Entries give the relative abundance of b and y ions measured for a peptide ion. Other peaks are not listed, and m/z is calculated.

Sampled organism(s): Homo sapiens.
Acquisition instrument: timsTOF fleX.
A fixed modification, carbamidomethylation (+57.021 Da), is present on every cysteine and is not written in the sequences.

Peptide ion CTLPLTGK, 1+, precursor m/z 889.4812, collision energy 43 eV
305.182 68 [y3]
418.266 100 [y4]
472.222 42 [b4]
515.319 51 [y5]
585.307 99 [b5]
628.403 50 [y6]
686.354 33 [b6]

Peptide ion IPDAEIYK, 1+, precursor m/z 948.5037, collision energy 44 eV
310.176 81 [y2]
423.260 100 [y3]
526.251 74 [b5]
639.335 88 [b6]
802.398 54 [b7]

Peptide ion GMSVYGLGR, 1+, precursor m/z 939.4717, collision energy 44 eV
276.101 95 [b3]
375.170 100 [b4]
595.254 86 [b6]
751.410 100 [y7]
765.360 96 [b8]

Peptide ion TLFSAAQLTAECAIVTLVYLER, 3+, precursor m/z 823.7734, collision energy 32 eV
304.162 92 [y2]
362.207 66 [b3]
580.309 61 [y4]
591.314 45 [b6]
679.377 75 [y5]
719.372 96 [b7]
792.461 57 [y6]
832.456 33 [b8]
893.509 60 [y7]
933.504 27 [b9]
975.522 100 [y17^2]
992.578 51 [y8]
1054.556 10 [y19^2]
1364.651 24 [b13]

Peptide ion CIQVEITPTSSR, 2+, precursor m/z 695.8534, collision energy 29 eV
402.181 51 [b3]
501.249 52 [b4]
547.283 42 [y5]
630.292 52 [b5]
648.331 33 [y6]
743.376 100 [b6]
761.415 29 [y7]
844.423 59 [b7]
890.458 24 [y8]
989.526 54 [y9]
1117.585 39 [y10]